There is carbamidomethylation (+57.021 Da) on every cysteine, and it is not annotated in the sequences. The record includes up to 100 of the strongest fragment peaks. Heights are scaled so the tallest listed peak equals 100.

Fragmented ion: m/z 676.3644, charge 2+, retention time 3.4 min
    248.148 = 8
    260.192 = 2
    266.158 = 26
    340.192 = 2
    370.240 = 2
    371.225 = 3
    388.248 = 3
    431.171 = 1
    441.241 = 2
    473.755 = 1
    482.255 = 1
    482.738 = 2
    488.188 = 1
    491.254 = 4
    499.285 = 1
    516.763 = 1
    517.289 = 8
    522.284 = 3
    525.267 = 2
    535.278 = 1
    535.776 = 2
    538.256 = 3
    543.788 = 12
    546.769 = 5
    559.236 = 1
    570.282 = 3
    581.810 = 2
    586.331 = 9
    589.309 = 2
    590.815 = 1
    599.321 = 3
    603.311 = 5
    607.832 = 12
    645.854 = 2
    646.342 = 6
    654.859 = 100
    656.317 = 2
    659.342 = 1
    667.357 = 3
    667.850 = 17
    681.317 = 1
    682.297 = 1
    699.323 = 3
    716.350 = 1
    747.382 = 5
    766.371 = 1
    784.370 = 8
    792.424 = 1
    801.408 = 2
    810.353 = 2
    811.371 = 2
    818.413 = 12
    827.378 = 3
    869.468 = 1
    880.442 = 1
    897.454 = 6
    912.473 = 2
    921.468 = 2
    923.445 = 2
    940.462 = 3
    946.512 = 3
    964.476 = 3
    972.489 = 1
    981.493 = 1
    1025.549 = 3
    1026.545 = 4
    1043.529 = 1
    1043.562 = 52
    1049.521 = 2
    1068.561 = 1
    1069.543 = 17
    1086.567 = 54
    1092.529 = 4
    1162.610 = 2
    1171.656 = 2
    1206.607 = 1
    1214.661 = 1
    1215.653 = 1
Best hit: no reliable match
Precursor neutral mass: 1350.714 Da

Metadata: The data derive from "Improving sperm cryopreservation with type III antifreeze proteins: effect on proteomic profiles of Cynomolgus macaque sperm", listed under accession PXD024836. Enzyme used for proteolysis: trypsin. Acquisition was done on timsTOF Pro.